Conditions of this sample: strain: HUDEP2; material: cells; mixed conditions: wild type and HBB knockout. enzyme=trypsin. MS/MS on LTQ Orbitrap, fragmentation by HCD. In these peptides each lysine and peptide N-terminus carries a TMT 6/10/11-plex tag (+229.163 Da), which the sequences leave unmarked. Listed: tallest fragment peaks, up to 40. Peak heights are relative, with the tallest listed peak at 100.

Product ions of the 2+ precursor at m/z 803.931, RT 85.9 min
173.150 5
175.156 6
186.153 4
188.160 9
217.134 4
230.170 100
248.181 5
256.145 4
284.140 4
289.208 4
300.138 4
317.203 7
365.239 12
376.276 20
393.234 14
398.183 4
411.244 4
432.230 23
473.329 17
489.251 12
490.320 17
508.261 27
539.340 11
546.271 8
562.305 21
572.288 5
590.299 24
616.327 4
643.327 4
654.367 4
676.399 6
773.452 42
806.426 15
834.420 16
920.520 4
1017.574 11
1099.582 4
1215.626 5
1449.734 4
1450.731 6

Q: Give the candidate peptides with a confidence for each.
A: SDGTPFPWNK - fairly confident

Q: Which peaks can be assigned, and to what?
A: 230.170 = whole tag; 289.208 = a1; 317.203 = b1; 376.276 = y1; 398.183 = PWN internal; 432.230 = b2; 489.251 = b3; 490.320 = y2; 562.305 = a4; 572.288 = b4-H2O; 590.299 = b4; 676.399 = y3; 773.452 = y4; 806.426 = a6; 834.420 = b6; 920.520 = y5; 1017.574 = y6

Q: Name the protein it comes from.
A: Endoplasmic reticulum aminopeptidase 1 (ERAP1, Q9NZ08), residues 42 to 51.